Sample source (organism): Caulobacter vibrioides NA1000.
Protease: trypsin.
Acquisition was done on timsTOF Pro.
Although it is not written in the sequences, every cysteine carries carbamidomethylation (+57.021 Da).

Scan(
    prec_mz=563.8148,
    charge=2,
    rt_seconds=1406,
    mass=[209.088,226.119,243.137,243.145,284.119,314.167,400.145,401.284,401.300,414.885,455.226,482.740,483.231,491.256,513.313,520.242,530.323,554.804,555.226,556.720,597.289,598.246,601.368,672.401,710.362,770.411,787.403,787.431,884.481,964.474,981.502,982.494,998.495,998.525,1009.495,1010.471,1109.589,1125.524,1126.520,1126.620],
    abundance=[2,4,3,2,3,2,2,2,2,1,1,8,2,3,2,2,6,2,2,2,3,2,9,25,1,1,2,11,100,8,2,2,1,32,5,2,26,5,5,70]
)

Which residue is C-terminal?
R (arginine).

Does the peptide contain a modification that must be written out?
None to report.

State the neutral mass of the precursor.
From (m/z − 1.00728) × 2 we get 1125.615 Da.

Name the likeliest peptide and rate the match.
KNPDAAELIR
P(correct): 0.99
Next best: nothing close

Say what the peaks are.
b2-NH3 226.119
b2 243.145
int. AEL 314.167
y3 401.284
b4 455.226
y9-NH3++ 491.256
y4-NH3 513.313
y4 530.323
parent-H2O++ 554.804
b6 597.289
y5 601.368
y6 672.401
y7-NH3 770.411
y7 787.431
y8 884.481
y9-NH3 981.502
y9 998.525
parent 1126.620

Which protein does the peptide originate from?
Argininosuccinate lyase (argH, Q9A683), residues 281 to 290.

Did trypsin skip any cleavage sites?
After K1; 1 in total.

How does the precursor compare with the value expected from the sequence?
Against the calculated m/z of 563.8144, the error is +0.7 ppm.

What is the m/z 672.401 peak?
m/z 672.401 is y6: the last 6 residues (AAELIR), charge 1+.